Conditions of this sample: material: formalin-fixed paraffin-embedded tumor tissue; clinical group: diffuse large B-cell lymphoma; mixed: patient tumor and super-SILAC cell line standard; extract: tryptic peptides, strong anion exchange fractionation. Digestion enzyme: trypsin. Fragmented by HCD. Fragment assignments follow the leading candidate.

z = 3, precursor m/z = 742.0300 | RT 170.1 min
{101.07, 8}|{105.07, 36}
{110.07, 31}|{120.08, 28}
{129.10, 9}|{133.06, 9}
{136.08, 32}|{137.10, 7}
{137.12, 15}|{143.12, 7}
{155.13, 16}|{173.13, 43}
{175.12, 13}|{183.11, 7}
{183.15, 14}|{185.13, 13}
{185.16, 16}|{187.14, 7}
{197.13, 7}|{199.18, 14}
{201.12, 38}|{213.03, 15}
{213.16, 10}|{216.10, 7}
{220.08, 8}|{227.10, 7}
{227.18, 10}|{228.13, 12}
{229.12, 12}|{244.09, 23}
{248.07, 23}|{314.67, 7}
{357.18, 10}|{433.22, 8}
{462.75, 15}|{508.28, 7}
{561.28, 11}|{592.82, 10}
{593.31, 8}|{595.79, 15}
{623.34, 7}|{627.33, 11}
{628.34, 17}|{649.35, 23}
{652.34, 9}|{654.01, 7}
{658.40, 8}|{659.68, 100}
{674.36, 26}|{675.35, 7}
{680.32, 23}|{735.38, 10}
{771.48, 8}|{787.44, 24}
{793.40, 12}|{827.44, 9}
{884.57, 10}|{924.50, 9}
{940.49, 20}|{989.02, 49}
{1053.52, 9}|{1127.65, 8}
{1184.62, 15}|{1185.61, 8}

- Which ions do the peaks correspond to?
  175.12 is y1 +R, 433.22 is y4 +SGN, 561.28 is y5 +Q, 674.36 is y6 +L, 787.44 is y7 +L, 924.50 is y8 +H, 462.75 is y8++, 1184.62 is y10 +PY, 592.82 is y10++, 649.35 is y11++ +L, 735.38 is y13++ +GD, 827.44 is y15++ +AL, 940.49 is y17++ +PE, 627.33 is y17+++, 989.02 is y18++ +P, 659.68 is y18+++, 248.07 is b2 +SC(+57.02), 220.08 is a2, 357.18 is int. ALGD, 508.28 is int. PPEAL, 101.07 is immonium Q, 110.07 is immonium H, 136.08 is immonium Y

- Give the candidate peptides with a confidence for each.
  #1 SC(+57.02)PPEALGDLPYHLLQSGNR 0.99